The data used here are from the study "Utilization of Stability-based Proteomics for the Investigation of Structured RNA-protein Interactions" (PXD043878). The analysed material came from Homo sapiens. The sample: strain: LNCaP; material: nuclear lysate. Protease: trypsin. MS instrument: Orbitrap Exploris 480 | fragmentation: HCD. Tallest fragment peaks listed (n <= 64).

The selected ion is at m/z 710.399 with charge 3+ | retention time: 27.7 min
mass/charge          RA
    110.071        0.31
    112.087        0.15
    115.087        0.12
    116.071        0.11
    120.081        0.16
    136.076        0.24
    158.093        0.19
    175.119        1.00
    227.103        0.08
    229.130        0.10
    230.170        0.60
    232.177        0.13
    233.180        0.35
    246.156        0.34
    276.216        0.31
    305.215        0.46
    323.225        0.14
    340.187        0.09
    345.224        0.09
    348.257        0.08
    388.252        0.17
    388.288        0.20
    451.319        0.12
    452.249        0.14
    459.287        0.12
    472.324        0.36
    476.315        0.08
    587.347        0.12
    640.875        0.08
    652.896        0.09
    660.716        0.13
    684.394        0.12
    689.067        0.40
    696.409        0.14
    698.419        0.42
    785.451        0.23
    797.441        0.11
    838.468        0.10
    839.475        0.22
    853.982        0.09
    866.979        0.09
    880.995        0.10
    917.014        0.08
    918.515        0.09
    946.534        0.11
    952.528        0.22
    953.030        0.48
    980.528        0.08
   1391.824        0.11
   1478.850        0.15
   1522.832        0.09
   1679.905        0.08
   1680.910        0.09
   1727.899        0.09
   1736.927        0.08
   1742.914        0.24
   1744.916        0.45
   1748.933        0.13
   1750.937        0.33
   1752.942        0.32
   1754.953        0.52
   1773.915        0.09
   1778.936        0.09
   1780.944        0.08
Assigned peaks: 112.087: imm. R-NH3; 158.093: y_1-NH3; 175.119: y_1; 229.130: y_2-NH3; 246.156: y_2; 305.215: intact tag; 340.187: int PEL; 452.249: b_1; 459.287: b_2-CH4SO; 472.324: y_4; 587.347: b_3-CH4SO; 652.896: y_9^2; 689.067: precursor-CH4SO^3; 696.409: y_10^2; 698.419: y_6; 785.451: y_7; 839.475: y_13^2; 1391.824: y_10; 1478.850: y_11; 1752.942: b_11-H2O
Sequence: [+304.2071]-M[+15.9949]AQSSSK[+304.2071]SPELLAR (very strong)
Mods: a TMTpro tag on the N-terminus, oxidation on M1 and a TMTpro tag on K7
Molecular formula: C78[13C]14H159N21[15N]4O29S
Matched intensity: 41%
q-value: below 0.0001
Protein: Cullin-1 (CUL1, Q13616)
Protein positions: 411-424
Species: Homo sapiens
Neutral mass: 2128.175 Da
Residues whose order the peaks leave open: A2-Q3, S6-K7, P9-E10